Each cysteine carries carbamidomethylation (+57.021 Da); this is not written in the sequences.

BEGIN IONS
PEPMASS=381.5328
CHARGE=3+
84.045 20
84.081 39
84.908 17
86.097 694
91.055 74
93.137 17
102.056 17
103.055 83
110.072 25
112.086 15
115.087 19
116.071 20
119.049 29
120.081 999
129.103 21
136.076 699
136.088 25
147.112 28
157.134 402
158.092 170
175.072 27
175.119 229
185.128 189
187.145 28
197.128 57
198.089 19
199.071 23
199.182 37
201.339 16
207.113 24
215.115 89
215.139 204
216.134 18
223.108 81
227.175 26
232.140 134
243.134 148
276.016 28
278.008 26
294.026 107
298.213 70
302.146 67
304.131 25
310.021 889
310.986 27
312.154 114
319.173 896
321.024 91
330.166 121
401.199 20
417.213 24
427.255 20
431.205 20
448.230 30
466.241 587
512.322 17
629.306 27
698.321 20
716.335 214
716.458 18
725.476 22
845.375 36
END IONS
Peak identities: 120.081 immonium F, 319.173 y3, 136.076 immonium Y, 86.097 immonium L/I, 466.241 y4, 157.134 a2, 175.119 y1, 716.335 y6, 215.139 int LE-CO, 185.128 b2, 158.092 y1-NH3, 243.134 int LE, 232.140 y2, 330.166 int LES, 312.154 int LES-H2O, 215.115 y2-NH3, 298.213 b3, 302.146 y3-NH3, 199.182 int IL-CO, 845.375 y7, 448.230 y4-H2O, 629.306 y5, 227.175 int IL, 84.045 immonium E-H2O, 427.255 b4, 698.321 y6-H2O, 102.056 immonium E, 112.086 immonium R-NH3
Putative peptide: AILESYFSGR 99%
Mods: none
Chemical formula: C52H79N13O16
Theoretical neutral mass: 1141.5768 Da
Precursor error: -0.2 ppm
Explained intensity: 76%
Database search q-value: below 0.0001
Observed mass: 1141.577 Da

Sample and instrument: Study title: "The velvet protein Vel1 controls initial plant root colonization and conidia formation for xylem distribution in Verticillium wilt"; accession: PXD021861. Source species: Verticillium dahliae JR2. Experimental condition: strain: JR2; material: mycelium; medium: potato dextrose medium; time: 72 h growth; extract: GFP-Trap affinity pull-down. Peptides were generated by digestion with trypsin. Source instrument: Q Exactive HF. Peaks come from MaxQuant's processed lists, in which most multiply charged fragments are given as 1+.